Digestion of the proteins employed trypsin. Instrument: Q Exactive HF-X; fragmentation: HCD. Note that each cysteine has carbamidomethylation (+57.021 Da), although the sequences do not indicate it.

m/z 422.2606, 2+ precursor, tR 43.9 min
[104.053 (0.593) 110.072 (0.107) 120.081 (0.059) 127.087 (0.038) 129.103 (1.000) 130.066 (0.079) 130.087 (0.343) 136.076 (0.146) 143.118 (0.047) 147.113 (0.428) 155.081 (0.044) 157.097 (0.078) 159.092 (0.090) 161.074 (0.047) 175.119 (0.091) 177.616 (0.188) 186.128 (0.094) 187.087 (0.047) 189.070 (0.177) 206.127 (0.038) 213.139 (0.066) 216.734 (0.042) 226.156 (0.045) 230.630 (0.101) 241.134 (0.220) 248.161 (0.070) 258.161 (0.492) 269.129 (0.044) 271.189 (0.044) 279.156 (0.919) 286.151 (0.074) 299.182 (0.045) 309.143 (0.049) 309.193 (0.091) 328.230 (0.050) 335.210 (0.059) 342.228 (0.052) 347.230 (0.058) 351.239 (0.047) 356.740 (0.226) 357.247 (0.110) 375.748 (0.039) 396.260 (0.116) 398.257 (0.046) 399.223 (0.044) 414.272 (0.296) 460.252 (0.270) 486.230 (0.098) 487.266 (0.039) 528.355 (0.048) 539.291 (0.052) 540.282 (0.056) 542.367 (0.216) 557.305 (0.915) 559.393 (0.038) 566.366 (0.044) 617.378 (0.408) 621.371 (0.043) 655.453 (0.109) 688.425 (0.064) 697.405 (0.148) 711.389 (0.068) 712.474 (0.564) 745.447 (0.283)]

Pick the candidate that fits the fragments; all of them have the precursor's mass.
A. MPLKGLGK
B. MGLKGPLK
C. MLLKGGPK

B

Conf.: 0.99
Peak labels: 147.113 y1+ | 357.247 y3+ | 414.272 y4+ | 542.367 y5+ | 655.453 y6+ | 328.230 y6++ | 712.474 y7+ | 356.740 y7++ | 189.070 b2+ | 487.266 b5+ | 697.405 b7+ | 129.103 y1-H2O+ | 130.087 y1-NH3+ | 396.260 y4-H2O+ | 161.074 a2+ | 104.053 immonium M